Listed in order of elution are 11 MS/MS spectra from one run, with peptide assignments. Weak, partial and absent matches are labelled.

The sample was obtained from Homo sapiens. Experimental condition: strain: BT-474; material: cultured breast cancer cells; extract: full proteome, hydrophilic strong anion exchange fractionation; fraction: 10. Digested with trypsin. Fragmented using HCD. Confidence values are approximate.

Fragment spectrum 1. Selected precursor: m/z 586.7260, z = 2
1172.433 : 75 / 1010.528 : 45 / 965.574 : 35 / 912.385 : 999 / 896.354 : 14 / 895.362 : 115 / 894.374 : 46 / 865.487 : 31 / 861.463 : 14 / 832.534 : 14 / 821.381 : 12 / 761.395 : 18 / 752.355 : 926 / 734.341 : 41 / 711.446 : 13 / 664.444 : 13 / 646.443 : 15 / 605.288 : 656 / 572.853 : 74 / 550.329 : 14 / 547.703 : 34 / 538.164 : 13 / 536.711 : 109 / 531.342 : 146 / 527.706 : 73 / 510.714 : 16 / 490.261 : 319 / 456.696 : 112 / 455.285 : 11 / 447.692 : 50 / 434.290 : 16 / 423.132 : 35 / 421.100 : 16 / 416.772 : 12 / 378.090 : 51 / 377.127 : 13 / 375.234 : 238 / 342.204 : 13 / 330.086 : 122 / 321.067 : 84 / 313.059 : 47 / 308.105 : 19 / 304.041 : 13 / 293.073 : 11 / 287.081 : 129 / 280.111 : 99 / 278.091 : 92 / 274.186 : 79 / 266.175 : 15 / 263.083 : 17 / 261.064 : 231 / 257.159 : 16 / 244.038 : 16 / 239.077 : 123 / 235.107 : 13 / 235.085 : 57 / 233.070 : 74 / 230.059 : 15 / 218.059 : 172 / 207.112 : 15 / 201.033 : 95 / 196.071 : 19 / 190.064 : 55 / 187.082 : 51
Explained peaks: 274.19 [y2] | 375.23 [y3] | 490.26 [y4] | 605.29 [y5] | 752.36 [y6] | 912.39 [y7] | 456.70 [y7^2] | 536.71 [y8^2] | 261.06 [b2] | 257.16 [y2-NH3] | 734.34 [y6-H2O] | 894.37 [y7-H2O] | 895.36 [y7-NH3] | 447.69 [y7-H2O^2] | 527.71 [y8-H2O^2] | 233.07 [a2] | 280.11 [internal C[Carbamidomethyl]F-CO] | 293.07 [internal C[Carbamidomethyl]C[Carbamidomethyl]-CO] | 308.11 [internal C[Carbamidomethyl]F] | 321.07 [internal C[Carbamidomethyl]C[Carbamidomethyl]] | 423.13 [internal C[Carbamidomethyl]FD]
Peptide call: [Carbamyl]-GC[Carbamidomethyl]C[Carbamidomethyl]FDDTVR (confidence 0.99)
PTMs: carbamylation on the N-terminus, carbamidomethylation on C2 and carbamidomethylation on C3

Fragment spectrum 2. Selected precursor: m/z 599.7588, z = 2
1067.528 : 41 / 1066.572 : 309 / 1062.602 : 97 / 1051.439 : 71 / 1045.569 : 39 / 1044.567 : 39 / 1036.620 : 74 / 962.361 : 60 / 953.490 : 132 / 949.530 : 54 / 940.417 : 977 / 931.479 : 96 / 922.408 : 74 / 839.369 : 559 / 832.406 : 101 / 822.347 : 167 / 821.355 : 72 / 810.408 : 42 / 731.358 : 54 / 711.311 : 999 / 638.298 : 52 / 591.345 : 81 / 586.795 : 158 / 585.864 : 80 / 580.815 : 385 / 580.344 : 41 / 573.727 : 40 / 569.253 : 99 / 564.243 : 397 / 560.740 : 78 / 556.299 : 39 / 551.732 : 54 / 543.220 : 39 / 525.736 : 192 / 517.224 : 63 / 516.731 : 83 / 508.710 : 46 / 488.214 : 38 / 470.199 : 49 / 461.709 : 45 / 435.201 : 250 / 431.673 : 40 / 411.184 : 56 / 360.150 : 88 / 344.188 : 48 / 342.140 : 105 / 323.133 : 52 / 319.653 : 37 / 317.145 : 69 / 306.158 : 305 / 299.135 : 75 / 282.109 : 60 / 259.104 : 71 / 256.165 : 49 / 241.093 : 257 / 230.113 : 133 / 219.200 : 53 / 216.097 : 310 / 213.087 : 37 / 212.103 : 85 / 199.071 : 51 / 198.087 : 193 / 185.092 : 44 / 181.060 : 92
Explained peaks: 306.16 [y2] | 435.20 [y3] | 564.24 [y4] | 711.31 [y5] | 839.37 [y6] | 940.42 [y7] | 259.10 [b2] | 360.15 [b3] | 821.36 [y6-H2O] | 822.35 [y6-NH3] | 411.18 [y6-H2O^2] | 922.41 [y7-H2O] | 461.71 [y7-H2O^2] | 1051.44 [y8-NH3] | 525.74 [y8-H2O^2] | 241.09 [b2-H2O] | 342.14 [b3-H2O] | 470.20 [b4-H2O] | 212.10 [internal QT-H2O] | 230.11 [internal QT]
Peptide call: [Carbamyl]-SQTQFEEMR (confidence 0.99)
PTMs: carbamylation on the N-terminus

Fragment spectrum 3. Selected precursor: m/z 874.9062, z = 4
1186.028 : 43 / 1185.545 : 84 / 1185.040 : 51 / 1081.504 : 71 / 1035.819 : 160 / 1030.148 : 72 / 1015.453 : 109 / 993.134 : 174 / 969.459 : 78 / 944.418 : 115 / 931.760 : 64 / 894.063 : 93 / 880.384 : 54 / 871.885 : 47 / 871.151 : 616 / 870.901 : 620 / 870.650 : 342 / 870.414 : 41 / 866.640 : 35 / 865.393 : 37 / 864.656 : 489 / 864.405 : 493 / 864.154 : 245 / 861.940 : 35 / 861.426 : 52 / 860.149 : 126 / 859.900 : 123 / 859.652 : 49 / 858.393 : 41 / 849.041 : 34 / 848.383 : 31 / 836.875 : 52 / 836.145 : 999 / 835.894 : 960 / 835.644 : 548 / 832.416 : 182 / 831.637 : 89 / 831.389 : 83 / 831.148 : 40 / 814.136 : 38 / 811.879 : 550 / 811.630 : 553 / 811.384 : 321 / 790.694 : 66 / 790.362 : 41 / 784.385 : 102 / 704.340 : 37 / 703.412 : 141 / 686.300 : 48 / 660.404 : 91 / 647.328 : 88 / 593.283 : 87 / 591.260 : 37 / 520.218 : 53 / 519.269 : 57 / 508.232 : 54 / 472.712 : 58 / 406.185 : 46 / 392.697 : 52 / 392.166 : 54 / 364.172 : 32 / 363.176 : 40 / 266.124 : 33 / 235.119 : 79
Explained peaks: 406.19 [y3] | 519.27 [y4] | 647.33 [y5] | 784.39 [y6] | 392.70 [y6^2] | 944.42 [y7] | 472.71 [y7^2] | 1015.45 [y8] | 508.23 [y8^2] | 1185.55 [y10] | 593.28 [y10^2] | 880.38 [y15^2] | 1186.03 [y20^2] | 848.38 [y22^3] | 894.06 [y23^3] | 931.76 [y24^3] | 969.46 [y25^3] | 993.13 [y26^3] | 1035.82 [y27^3] | 1081.50 [y28^3] | 811.38 [y28^4] | 835.64 [y29^4] | 392.17 [b3] | 520.22 [b4] | 591.26 [b5] | 704.34 [b6] | 1185.04 [b21^2] | 790.36 [b21^3] | 871.89 [y15-NH3^2] | 364.17 [a3] | 870.41 [prec-H2O^4] | 870.65 [prec-NH3^4] | 363.18 [internal PHQ] | 790.69 [b21^3+i] | 811.63 [y28^4+i] | 811.88 [y28^4+2i] | 835.89 [y29^4+i] | 836.15 [y29^4+2i] | 870.90 [prec-NH3^4+i] | 871.15 [prec-NH3^4+2i]
Peptide call: [Carbamyl]-NPHQALLHTANRPEDEC[Carbamidomethyl]VGEGLAC[Carbamidomethyl]HQLC[Carbamidomethyl]AR (confidence 0.99)
PTMs: carbamylation on the N-terminus, carbamidomethylation on C17, carbamidomethylation on C24 and carbamidomethylation on C28

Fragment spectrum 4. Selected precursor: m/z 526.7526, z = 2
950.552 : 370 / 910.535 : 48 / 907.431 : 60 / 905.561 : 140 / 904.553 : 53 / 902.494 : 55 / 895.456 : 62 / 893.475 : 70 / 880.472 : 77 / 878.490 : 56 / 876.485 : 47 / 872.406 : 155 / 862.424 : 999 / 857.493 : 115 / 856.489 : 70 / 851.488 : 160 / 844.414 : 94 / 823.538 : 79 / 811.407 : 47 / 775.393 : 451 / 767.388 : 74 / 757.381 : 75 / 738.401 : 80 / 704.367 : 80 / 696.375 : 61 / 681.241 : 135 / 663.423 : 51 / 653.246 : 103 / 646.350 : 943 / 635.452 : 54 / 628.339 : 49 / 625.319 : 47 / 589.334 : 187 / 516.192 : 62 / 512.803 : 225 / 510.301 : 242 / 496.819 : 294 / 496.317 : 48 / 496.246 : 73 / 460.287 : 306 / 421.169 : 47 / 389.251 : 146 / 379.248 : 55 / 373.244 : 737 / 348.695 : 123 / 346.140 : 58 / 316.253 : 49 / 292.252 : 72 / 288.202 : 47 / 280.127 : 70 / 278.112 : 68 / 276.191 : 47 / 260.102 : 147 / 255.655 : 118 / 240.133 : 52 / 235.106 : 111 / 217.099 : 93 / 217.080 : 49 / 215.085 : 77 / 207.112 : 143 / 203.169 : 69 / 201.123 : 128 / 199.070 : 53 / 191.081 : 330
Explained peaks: 288.20 [y2] | 389.25 [y3] | 460.29 [y4] | 589.33 [y5] | 646.35 [y6] | 775.39 [y7] | 862.42 [y8] | 191.08 [b1] | 278.11 [b2] | 628.34 [y6-H2O] | 757.38 [y7-H2O] | 844.41 [y8-H2O] | 260.10 [b2-H2O] | 199.07 [internal SE-H2O] | 217.08 [internal SE]
Peptide call: [Carbamyl]-FSEGEATLR (confidence 0.99)
PTMs: carbamylation on the N-terminus

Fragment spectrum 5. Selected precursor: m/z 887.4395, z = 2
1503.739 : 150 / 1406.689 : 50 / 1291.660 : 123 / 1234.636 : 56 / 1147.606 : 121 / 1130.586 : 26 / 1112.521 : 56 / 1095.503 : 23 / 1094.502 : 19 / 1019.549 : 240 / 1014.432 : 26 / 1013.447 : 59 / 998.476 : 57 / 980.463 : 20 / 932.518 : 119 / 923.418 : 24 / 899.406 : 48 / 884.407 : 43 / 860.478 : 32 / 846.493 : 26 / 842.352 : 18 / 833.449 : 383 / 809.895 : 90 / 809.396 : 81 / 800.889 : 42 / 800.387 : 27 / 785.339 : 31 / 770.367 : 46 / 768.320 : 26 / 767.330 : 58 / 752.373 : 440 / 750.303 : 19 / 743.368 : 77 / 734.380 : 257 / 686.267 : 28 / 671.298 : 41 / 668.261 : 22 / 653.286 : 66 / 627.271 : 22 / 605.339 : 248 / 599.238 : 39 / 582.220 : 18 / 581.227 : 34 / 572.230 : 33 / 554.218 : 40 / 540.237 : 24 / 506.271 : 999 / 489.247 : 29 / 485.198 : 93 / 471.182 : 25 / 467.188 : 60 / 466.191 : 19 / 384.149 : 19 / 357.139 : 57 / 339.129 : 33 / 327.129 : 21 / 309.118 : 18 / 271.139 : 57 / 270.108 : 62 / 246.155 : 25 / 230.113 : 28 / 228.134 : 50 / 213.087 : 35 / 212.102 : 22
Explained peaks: 246.16 [y2] | 506.27 [y4] | 605.34 [y5] | 734.38 [y6] | 833.45 [y7] | 932.52 [y8] | 1019.55 [y9] | 1147.61 [y10] | 1234.64 [y11] | 1291.66 [y12] | 1406.69 [y13] | 1503.74 [y14] | 752.37 [y14^2] | 809.40 [y15^2] | 271.14 [b2] | 540.24 [b5] | 627.27 [b6] | 489.25 [y4-NH3] | 1130.59 [y10-NH3] | 743.37 [y14-H2O^2] | 800.39 [y15-H2O^2] | 800.89 [y15-NH3^2] | 466.19 [b4-NH3] | 923.42 [b9-H2O] | 212.10 [internal NP] | 213.09 [internal PD] | 270.11 [internal PDG] | 327.13 [internal NPD] | 357.14 [internal PDGS] | 384.15 [internal NPDG] | 485.20 [internal PDGSQ] | 572.23 [internal PDGSQS] | 809.90 [y15^2+i]
Peptide call: [Carbamyl]-INPDGSQSVVEVPYAR (confidence 0.99)
PTMs: carbamylation on the N-terminus

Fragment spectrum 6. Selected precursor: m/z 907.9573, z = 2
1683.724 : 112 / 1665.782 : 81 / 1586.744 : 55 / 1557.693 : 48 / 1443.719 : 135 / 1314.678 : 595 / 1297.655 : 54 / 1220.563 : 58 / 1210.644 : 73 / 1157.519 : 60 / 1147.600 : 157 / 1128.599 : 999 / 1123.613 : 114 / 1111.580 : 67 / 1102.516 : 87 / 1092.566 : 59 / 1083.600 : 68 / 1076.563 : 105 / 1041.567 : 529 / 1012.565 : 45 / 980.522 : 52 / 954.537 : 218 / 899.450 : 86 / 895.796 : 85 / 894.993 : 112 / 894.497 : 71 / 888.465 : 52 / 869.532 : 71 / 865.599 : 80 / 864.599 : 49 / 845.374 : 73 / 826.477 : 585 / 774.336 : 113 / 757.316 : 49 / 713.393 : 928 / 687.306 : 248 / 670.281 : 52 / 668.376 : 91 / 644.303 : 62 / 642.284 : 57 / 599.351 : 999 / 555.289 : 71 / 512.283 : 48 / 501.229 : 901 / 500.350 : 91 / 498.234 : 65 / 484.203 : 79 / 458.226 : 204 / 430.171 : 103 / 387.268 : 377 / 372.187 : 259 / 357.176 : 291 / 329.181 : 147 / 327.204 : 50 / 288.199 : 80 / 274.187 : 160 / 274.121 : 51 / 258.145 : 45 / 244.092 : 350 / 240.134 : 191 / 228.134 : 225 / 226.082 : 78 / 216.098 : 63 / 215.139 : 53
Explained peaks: 274.19 [y2] | 387.27 [y3] | 599.35 [y5] | 713.39 [y6] | 826.48 [y7] | 954.54 [y8] | 1041.57 [y9] | 1128.60 [y10] | 1314.68 [y11] | 1443.72 [y12] | 258.15 [b2] | 372.19 [b3] | 501.23 [b4] | 687.31 [b5] | 774.34 [b6] | 1102.52 [b9] | 512.28 [y9-H2O^2] | 1111.58 [y10-NH3] | 1297.66 [y11-NH3] | 240.13 [b2-H2O] | 484.20 [b4-NH3] | 670.28 [b5-NH3] | 757.32 [b6-NH3] | 216.10 [internal SQ] | 226.08 [internal NE-H2O] | 228.13 [internal LN] | 244.09 [internal NE] | 274.12 [internal WS] | 329.18 [internal SQI] | 357.18 [internal LNE] | 430.17 [internal NEW]
Peptide call: [Carbamyl]-TLNEWSSQINPDLVR (confidence 0.99)
PTMs: carbamylation on the N-terminus

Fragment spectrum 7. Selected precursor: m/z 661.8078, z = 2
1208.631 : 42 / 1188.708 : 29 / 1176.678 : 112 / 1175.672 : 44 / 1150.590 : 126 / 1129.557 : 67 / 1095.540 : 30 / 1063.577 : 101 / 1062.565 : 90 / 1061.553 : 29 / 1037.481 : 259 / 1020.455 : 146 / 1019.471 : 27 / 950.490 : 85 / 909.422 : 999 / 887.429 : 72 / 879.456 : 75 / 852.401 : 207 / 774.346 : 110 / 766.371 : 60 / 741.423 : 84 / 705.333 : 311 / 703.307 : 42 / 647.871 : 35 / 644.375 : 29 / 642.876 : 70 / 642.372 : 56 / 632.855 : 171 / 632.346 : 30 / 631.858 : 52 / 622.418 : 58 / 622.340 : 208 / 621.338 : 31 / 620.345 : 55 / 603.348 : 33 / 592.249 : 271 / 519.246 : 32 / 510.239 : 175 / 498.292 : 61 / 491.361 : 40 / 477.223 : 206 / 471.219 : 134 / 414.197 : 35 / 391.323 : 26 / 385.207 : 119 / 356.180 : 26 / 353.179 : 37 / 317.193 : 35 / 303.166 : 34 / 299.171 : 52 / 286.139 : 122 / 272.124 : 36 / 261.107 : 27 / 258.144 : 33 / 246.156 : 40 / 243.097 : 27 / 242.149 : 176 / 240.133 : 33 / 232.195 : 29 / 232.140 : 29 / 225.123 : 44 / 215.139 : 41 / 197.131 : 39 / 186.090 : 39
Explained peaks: 246.16 [y2] | 317.19 [y3] | 477.22 [y4] | 592.25 [y5] | 705.33 [y6] | 852.40 [y7] | 909.42 [y8] | 1037.48 [y9] | 519.25 [y9^2] | 286.14 [b2] | 414.20 [b3] | 471.22 [b4] | 1019.47 [y9-H2O] | 1020.46 [y9-NH3] | 510.24 [y9-H2O^2] | 258.14 [a2] | 242.15 [internal IQ] | 299.17 [internal IQG]
Peptide call: [Carbamyl]-EIQGFLDC[Carbamidomethyl]AAR (confidence 0.99)
PTMs: carbamylation on the N-terminus and carbamidomethylation on C8

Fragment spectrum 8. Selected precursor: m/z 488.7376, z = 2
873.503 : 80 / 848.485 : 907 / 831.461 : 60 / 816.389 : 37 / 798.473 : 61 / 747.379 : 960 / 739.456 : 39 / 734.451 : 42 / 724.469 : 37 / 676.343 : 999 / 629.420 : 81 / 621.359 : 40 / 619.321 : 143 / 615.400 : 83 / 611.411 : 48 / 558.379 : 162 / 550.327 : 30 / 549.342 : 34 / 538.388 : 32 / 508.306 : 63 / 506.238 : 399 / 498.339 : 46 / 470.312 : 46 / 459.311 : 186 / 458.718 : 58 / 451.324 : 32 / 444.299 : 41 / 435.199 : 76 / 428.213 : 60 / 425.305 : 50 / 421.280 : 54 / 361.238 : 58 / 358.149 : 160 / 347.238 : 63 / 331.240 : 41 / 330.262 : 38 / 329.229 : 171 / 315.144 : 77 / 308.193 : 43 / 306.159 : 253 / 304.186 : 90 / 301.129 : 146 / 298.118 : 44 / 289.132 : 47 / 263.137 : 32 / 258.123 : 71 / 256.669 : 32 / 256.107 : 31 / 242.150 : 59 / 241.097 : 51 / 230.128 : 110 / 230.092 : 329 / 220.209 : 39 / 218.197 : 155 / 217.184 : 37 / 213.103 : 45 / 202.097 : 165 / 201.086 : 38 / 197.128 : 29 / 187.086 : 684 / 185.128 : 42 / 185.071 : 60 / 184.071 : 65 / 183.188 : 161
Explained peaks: 306.16 [y2] | 435.20 [y3] | 506.24 [y4] | 619.32 [y5] | 676.34 [y6] | 747.38 [y7] | 230.09 [b1] | 301.13 [b2] | 358.15 [b3] | 289.13 [y2-NH3] | 202.10 [a1] | 185.13 [internal LA] | 201.09 [internal AE] | 242.15 [internal AGL]
Peptide call: [Carbamyl]-WAGLAEMR (confidence 0.99)
PTMs: carbamylation on the N-terminus

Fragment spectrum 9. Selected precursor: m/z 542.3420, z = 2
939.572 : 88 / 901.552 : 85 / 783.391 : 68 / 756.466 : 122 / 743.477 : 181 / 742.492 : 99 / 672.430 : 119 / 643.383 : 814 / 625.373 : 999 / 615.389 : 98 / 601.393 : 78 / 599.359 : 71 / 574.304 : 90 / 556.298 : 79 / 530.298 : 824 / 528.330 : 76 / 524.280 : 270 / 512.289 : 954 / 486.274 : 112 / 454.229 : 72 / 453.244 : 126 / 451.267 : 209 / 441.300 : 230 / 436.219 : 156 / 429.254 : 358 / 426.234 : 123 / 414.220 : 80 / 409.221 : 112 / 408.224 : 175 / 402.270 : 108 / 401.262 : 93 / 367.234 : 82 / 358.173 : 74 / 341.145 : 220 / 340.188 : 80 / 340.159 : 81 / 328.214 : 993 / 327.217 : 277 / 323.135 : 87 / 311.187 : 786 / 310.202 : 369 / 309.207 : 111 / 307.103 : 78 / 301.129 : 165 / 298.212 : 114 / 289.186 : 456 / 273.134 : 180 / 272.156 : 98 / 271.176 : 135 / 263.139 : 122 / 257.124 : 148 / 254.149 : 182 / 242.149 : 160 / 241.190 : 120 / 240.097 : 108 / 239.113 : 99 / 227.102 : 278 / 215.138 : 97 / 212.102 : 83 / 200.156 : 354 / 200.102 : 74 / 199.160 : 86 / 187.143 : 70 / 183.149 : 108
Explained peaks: no ion series assigned
Peptide call: [Carbamyl]-RQIIKLNR (confidence 0.55); anything else (confidence 0.45)

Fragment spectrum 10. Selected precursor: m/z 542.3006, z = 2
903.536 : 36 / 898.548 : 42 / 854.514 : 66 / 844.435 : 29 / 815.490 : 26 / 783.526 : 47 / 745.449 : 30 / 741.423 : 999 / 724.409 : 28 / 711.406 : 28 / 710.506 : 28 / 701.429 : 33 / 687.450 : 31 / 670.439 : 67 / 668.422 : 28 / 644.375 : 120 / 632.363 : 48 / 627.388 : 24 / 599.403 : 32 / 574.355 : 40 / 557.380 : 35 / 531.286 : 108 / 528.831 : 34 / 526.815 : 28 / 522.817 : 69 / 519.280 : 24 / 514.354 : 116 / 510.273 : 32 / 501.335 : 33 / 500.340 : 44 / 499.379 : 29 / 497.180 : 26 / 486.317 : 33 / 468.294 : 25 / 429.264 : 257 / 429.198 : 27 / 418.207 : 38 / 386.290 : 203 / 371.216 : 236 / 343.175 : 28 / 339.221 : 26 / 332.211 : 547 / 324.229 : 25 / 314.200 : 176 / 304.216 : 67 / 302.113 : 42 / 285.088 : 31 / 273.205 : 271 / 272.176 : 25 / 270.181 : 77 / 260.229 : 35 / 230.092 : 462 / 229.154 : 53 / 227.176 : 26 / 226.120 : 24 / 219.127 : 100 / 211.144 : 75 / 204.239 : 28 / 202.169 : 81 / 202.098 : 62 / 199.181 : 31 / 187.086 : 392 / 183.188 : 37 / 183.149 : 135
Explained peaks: 418.21 [y3] | 531.29 [y4] | 644.38 [y5] | 741.42 [y6] | 371.22 [y6^2] | 854.51 [y7] | 230.09 [b1] | 343.18 [b2] | 724.41 [y6-NH3] | 202.10 [a1] | 324.23 [internal IPL]
Peptide call: [Carbamyl]-WIPLINER (confidence 0.98)
PTMs: carbamylation on the N-terminus

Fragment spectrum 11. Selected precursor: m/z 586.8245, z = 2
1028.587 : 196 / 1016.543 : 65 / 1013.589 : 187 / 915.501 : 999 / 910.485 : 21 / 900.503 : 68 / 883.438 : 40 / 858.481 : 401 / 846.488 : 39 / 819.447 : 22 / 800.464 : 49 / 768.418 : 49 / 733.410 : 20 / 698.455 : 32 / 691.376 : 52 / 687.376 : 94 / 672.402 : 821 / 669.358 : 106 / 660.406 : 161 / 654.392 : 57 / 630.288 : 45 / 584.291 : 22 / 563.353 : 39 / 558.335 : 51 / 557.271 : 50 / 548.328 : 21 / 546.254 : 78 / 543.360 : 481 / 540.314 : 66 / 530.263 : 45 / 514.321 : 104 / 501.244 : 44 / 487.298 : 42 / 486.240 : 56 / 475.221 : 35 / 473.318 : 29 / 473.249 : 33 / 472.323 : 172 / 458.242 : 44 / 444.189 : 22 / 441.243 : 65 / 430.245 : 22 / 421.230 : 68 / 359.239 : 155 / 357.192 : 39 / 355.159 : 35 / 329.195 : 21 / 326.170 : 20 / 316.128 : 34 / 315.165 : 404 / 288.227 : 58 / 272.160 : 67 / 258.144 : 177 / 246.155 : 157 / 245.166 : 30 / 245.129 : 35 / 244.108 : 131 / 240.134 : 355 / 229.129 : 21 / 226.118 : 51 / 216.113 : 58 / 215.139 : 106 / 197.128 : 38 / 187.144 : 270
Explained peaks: 246.16 [y2] | 359.24 [y3] | 472.32 [y4] | 543.36 [y5] | 672.40 [y6] | 858.48 [y7] | 915.50 [y8] | 1028.59 [y9] | 258.14 [b2] | 315.17 [b3] | 501.24 [b4] | 630.29 [b5] | 229.13 [y2-NH3] | 654.39 [y6-H2O] | 421.23 [y7-NH3^2] | 240.13 [b2-H2O] | 473.25 [a4] | 216.11 [internal GW-CO] | 244.11 [internal GW] | 316.13 [internal WE] | 357.19 [internal LGW] | 444.19 [internal GWEA]
Peptide call: [Carbamyl]-TLGWEALLAR (confidence 0.99)
PTMs: carbamylation on the N-terminus